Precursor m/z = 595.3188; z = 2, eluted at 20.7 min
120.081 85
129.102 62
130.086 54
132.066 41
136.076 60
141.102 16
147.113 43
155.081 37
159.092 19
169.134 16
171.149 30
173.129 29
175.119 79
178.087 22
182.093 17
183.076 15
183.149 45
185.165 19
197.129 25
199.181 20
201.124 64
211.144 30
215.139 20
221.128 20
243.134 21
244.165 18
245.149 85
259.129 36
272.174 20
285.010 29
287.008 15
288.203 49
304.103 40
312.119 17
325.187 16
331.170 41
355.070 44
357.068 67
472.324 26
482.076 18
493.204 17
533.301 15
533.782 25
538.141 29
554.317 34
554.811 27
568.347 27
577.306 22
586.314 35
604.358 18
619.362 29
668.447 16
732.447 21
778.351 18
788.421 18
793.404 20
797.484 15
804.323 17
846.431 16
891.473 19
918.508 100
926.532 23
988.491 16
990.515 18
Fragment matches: y1 (175.119), b2-H2O (182.093), b2-NH3 (183.076), y2 (288.203), b3-NH3 (312.119), y4 (472.324), precursor-H2O(2+) (586.314), y5 (619.362), y6-CH4SO (668.447), y6 (732.447), y7-CH4SO (797.484), y8-CH4SO (926.532)
Interpretation: QAEELM[+15.9949]ALLR
Chance of being right: 0.99
Mods: oxidation on M6
Molecular formula: C50H88N14O17S
Theoretical neutral mass: 1188.6173 Da
Precursor error: +4.9 ppm
Bonds covered: 5 of 9
Neutral mass: 1188.623 Da

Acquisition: Digested with trypsin. Mass spectrometer Q Exactive HF, fragmentation HCD.